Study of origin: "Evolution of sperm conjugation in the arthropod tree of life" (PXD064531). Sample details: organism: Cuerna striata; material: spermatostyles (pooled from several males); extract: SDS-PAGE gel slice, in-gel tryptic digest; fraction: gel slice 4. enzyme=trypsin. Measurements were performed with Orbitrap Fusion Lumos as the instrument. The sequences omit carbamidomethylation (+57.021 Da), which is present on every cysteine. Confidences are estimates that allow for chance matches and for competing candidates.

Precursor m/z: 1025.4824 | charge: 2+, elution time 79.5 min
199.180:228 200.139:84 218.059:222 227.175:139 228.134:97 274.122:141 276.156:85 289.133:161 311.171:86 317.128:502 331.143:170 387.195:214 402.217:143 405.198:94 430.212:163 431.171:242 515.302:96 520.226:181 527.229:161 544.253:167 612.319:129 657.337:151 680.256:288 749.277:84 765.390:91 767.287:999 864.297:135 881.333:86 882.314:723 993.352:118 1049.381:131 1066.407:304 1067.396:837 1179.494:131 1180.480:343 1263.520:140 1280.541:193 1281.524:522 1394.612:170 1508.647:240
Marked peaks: y2 at 276.156, y3 at 405.198, y4 at 520.226, y5 at 680.256, y6 at 767.287, y7 at 881.333, y9 at 1066.407, y10 at 1179.494, y11 at 1280.541, b2 at 227.175, b6 at 657.337, y6-H2O at 749.277, y7-NH3 at 864.297, y9-NH3 at 1049.381, y11-NH3 at 1263.520, a2 at 199.180, internal-CGV at 317.128, internal-LCG at 331.143, internal-LCGV at 430.212, internal-CGVN at 431.171
Ranking:
#1 ILCGVNITLGQNSCDEEK	0.99
Molecular formula: C83H140N24O32S2; Calculated mass: 2048.9507 Da; Mass error: -0.2 ppm; Share of listed intensity explained: 48%; Backbone bonds with an ion: 11 of 17; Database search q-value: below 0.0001; Protein: DJ-1/PfpI domain-containing protein (g.25156, A0A1B6FG62); Residues: 69-86; Measured neutral mass: 2048.950 Da; Order not shown by the fragments: C3-N6, G10-Q11, E17-K18